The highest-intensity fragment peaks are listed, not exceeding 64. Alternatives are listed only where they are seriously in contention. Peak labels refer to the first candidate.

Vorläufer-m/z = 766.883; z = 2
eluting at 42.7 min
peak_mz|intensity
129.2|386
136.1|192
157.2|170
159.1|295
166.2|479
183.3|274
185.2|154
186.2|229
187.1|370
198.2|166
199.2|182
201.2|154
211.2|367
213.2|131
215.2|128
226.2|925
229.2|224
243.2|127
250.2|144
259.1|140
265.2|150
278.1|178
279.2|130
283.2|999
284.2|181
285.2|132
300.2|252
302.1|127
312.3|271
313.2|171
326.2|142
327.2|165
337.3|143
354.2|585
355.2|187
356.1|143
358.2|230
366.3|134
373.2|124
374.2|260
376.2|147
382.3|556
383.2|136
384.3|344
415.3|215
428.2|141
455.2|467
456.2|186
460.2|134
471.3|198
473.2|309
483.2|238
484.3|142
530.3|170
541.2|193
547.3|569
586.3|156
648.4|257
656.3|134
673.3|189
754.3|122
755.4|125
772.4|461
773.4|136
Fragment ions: 166.2: y1 +F, 265.2: y2 +V, 547.3: y5 +PQG, 648.4: y6 +T, 187.1: b2 +DA, 300.2: b3 +I, 415.3: b4 +D, 673.3: b7 +SGN, 772.4: b8 +V, 541.2: b6-H2O, 656.3: b7-NH3, 755.4: b8-NH3, 159.1: a2, 773.4: b8 iso1
Interpretation: DAIDSGNVITPQGVF
Probability correct: 99%
Modified residues: none | Formula: C67H105N17O24 | Matched intensity: 24% | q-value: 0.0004 | Protein match: Hexamerin 110 (Hex110, A0A7M6UMR7) | Protein positions: 352-366 | Organism: Apis mellifera | Neutral mass: 1531.751 Da | Termini: one end was not made by the enzyme | Residues the ladder does not order: D1-A2, S5-N7, P11-G13

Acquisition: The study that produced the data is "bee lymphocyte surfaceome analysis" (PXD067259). Organism: Apis mellifera. The sample: material: hemocytes; extract: cell-surface tryptic shaving peptides. The protein sample was treated with trypsin for digestion. Setup: Orbitrap Exploris 240, HCD. Expect fragment mass errors of up to 0.5 m/z.